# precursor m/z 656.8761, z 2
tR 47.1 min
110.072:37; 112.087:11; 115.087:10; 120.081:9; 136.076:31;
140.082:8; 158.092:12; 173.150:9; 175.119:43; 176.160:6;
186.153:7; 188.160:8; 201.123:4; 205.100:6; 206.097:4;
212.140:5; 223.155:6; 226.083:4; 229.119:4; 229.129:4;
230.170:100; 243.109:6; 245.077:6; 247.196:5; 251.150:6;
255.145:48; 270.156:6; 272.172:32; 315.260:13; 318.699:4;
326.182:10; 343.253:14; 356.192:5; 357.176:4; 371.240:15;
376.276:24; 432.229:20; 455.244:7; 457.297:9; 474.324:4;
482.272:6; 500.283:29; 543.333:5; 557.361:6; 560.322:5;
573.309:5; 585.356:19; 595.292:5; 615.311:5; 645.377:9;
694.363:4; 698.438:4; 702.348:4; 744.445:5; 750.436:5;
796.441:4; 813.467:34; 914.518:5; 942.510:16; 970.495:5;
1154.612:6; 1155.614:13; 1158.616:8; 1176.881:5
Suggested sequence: [TMT6plex]-LNQLDQ[Deamidated]VPR (99%)
PTMs: a TMT 6/10/11-plex tag on the N-terminus and deamidation on Q6
Elemental formula: C54[13C]4H98N15[15N]O18
Calculated monoisotopic mass: 1311.7350 Da
Mass error: +2.0 ppm
Explained intensity: 59%
Protein match: Cupin type-1 domain-containing protein (KIW84_032049, A0A9D4XTC5)
Residues: 177-185
Species: Pisum sativum
Precursor neutral mass: 1311.738 Da
Stretches of unproven order: none
Peak identities: 175.12 = y1+, 272.17 = y2+, 371.24 = y3+, 500.28 = y4+, 615.31 = y5+, 970.50 = y8+, 343.25 = b1+, 457.30 = b2+, 585.36 = b3+, 698.44 = b4+, 813.47 = b5+, 942.51 = b6+, 158.09 = y1-NH3+, 255.15 = y2-NH3+, 482.27 = y4-H2O+, 796.44 = b5-NH3+, 315.26 = a1+, 557.36 = a3+, 914.52 = a6+, 201.12 = internal LD-CO, 229.12 = internal LD, 243.11 = internal NQ, 245.08 = internal DQ[Deamidated], 356.19 = internal NQL, 357.18 = internal QLD, 112.09 = Imm-R-NH3, 230.17 = whole tag

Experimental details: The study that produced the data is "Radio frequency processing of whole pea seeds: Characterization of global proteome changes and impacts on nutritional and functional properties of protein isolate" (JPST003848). The sample originates from Lathyrus oleraceus subsp. oleraceus. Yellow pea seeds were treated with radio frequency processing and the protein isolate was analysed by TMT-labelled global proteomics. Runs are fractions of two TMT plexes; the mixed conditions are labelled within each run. Conditions of this sample: material: seed protein isolate. The digest was prepared with trypsin. Spectra were recorded on Q Exactive using HCD fragmentation.